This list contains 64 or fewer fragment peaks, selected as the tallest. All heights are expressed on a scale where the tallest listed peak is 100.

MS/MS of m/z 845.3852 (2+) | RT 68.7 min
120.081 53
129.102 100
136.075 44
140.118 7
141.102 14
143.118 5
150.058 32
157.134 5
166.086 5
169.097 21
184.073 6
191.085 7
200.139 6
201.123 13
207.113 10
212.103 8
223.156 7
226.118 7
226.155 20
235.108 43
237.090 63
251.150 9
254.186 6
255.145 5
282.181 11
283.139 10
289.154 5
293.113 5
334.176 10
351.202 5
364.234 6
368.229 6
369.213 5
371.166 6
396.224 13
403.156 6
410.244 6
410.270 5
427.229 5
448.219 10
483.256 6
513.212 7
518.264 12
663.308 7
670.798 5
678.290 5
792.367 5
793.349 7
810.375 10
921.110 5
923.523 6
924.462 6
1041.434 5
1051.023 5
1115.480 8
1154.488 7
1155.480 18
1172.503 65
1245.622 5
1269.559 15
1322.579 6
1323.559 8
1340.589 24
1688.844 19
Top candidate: YAVNSQFTM(+15.99)GGPAISM [confident, 99%]
Modifications: oxidation on M9; Chemical formula: C73H112N18O24S2; Mass error: +1.2 ppm; Protein: Histone-arginine methyltransferase CARM1 (CARM1, Q86X55); Organism: Homo sapiens; Order not fixed by the main ion series: Y1-A2, S5-Q6, T8-G10
Ion assignments: 150.058 [y1], 237.090 [y2], 518.264 [y5], 235.108 [b2], 334.176 [b3], 448.219 [b4], 663.308 [b6], 810.375 [b7], 1115.480 [b10], 1172.503 [b11], 1269.559 [b12], 1340.589 [b13], 792.367 [b7-H2O], 793.349 [b7-NH3], 1041.434 [b9-NH3], 1154.488 [b11-H2O], 1155.480 [b11-NH3], 1322.579 [b13-H2O], 1323.559 [b13-NH3], 207.113 [a2], 141.102 [internal PA-CO], 169.097 [internal PA], 201.123 [internal IS], 212.103 [internal GGP], 226.118 [internal GPA], 282.181 [internal PAI], 283.139 [internal GGPA], 369.213 [internal PAIS], 120.081 [immonium F], 136.075 [immonium Y]

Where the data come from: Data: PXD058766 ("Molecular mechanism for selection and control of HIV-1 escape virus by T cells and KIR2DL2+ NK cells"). Species listed for the study: Homo sapiens and Human immunodeficiency virus 1. HLA class I-peptide complexes immunoprecipitated with W6/32 from infected cells, acid-eluted, RP-HPLC pre-fractionated into odd/even pools; nanoLC C18 60 min gradient, Q Exactive HF-X DDA, HCD. The sample: strain: CD4.221-C*12:02; material: B lymphoblastoid cells; treatment: HIV-1 NL4-3 PolV472A infection; genotype: virus Pol V472A mutant; time: 3 days post infection; extract: HLA class I peptides (W6/32 immunoprecipitation); fraction: even fraction pool. Undigested sample; no protease applied.